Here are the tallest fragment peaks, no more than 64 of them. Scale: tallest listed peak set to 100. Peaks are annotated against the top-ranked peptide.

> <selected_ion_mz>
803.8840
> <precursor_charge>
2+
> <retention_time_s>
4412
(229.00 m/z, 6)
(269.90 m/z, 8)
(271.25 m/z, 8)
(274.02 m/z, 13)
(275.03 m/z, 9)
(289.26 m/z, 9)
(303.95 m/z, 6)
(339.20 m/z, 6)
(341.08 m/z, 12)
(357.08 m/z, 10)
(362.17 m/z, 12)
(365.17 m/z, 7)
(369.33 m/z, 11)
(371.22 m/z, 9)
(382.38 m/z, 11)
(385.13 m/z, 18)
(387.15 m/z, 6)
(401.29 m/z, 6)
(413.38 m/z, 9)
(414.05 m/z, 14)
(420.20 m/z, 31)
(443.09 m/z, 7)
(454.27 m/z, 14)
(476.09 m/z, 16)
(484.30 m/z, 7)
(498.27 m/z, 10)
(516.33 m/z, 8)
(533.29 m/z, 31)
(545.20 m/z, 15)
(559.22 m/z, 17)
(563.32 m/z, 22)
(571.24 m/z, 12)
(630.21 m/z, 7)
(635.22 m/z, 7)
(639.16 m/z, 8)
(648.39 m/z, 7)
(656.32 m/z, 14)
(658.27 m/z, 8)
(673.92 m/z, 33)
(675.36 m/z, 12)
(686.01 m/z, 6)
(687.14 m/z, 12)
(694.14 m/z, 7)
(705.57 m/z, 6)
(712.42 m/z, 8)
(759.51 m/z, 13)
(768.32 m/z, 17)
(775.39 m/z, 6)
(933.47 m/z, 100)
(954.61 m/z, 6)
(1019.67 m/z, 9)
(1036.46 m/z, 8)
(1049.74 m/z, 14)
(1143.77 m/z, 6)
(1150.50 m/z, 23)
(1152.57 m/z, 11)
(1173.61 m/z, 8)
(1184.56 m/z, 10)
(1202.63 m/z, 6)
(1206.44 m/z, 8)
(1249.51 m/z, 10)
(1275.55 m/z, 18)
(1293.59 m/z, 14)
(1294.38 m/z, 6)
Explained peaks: y4 = 476.09 | y5 = 563.32 | y8 = 933.47 | y11 = 1206.44 | y12 = 1293.59 | y14²⁺ = 768.32 | b4 = 401.29 | b6 = 559.22 | b12 = 1202.63 | y3-H2O = 387.15 | y5-H2O = 545.20 | y6-H2O = 658.27 | y14-H2O²⁺ = 759.51 | b7-H2O = 656.32 | b12-H2O = 1184.56 | y12-H2O or a13 = 1275.55
Candidates: {"ALESGTDPC[Carbamidomethyl]LSATER": "probable, 90%"}
Mods: carbamidomethylation on C9; Theoretical neutral mass: 1605.7305 Da; Error: +14.3 ppm; Explained intensity: 36%; Backbone bonds with an ion: 8 of 14; Observed mass: 1605.753 Da; Order taken from the database: L2-E3, G5-T6, P8-L10, T13-R15

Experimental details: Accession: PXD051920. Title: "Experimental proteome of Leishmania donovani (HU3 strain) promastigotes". Sample origin: Leishmania donovani. Mid-log promastigotes lysed in SDS/urea buffer; S-Trap trypsin digestion or short-run SDS-PAGE in-gel digestion with trypsin or chymotrypsin; C18 desalting; nanoLC (180 min gradient, C18) on LTQ-Orbitrap Velos Pro, top-20 DDA with dynamic exclusion. Peptides were produced with trypsin as the protease. Instrument for these spectra: LTQ Orbitrap Velos. Expect fragment mass errors of up to 0.5 m/z.